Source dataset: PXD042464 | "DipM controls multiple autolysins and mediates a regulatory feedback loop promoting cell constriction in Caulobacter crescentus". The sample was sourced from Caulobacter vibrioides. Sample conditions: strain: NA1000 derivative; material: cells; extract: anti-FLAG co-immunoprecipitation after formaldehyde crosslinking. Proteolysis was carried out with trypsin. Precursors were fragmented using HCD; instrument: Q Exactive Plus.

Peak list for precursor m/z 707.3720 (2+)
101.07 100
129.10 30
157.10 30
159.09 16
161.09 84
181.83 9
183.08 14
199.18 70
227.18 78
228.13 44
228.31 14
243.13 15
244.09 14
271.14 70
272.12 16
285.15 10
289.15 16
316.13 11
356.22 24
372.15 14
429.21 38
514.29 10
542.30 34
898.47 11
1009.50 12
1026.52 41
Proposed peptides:
1. ILEWLNEAGVQAA, probability 99%
PTMs: none; Precursor mass error: -0.4 ppm; Intensity explained: 94%; Protein match: Thioredoxin (CCNA_03653, A0A0H3CDN9); Protein positions: 98-110; Species: Caulobacter vibrioides; Order not shown by the fragments: L5-E7, A8-G9
Matched peaks:
- 161.09: y2
- 289.15: y3
- 227.18: b2
- 356.22: b3
- 542.30: b4
- 898.47: b7
- 1026.52: b9
- 271.14: y3-18
- 272.12: y3-17
- 1009.50: b9-17
- 199.18: a2
- 129.10: internal-GV-28
- 157.10: internal-GV
- 228.13: internal-LN
- 243.13: internal-LE
- 244.09: internal-NE
- 285.15: internal-GVQ
- 316.13: internal-EW
- 372.15: internal-NEAG
- 429.21: internal-LEW
- 101.07: Q immonium
- 159.09: W immonium